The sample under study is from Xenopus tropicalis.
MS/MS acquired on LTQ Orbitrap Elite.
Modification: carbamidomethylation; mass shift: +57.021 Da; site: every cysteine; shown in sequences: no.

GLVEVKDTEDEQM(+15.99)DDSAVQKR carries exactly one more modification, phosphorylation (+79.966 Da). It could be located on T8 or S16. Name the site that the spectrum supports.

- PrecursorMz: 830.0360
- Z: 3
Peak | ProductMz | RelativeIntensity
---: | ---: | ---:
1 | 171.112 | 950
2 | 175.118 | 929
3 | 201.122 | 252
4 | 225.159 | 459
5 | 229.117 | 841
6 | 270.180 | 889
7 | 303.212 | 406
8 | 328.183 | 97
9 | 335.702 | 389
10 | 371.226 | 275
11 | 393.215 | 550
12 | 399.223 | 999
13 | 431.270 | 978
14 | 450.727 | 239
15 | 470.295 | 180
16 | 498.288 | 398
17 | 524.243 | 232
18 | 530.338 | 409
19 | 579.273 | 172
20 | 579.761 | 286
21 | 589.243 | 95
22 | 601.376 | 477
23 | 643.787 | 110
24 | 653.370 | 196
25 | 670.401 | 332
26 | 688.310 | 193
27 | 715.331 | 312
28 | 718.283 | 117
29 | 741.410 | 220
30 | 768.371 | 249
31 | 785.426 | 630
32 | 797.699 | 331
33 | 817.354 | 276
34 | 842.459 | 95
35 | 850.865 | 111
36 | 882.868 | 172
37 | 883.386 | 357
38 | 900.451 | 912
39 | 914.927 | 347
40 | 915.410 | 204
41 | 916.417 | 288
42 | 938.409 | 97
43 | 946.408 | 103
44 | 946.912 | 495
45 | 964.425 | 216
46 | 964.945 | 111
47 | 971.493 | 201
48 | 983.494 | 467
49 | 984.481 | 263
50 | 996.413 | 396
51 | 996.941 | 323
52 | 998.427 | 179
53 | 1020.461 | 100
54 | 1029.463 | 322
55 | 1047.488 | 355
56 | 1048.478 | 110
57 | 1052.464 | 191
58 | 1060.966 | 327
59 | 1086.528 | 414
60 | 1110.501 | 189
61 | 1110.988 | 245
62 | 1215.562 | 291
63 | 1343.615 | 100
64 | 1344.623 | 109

It is S16, and not T8, that fits y6+ at 768.371, b10+ at 1086.528 and b11+ at 1215.562. The residue carrying it is S16: GLVEVKDTEDEQM(+15.99)DDS(+79.97)AVQKR.

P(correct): 0.99
Ion assignments:
ion	m/z
b2+	171.112
y1+	175.118
int VE-CO	201.122
int VE	229.117
b3+	270.180
y2+	303.212
int VEV	328.183
y6-H3PO4++	335.702
a4+	371.226
y7-H3PO4++	393.215
b4+	399.223
y3+	431.270
y8-H3PO4++	450.727
a5+	470.295
b5+	498.288
y9-H3PO4++	524.243
y4+	530.338
y5+	601.376
y6-H3PO4+	670.401
b7+	741.410
y6+	768.371
y7-H3PO4+	785.426
b8+	842.459
y15-H3PO4++	882.868
y8-H3PO4+	900.451
y16-H3PO4++	946.912
b9+	971.493
y8+	998.427
y9-H3PO4+	1047.488
y9-H3PO4+ isotope	1048.478
y18-H3PO4++	1060.966
b10+	1086.528
y19-H3PO4++	1110.501
y19-H3PO4++ isotope	1110.988
b11+	1215.562
b12+	1343.615
b12+ isotope	1344.623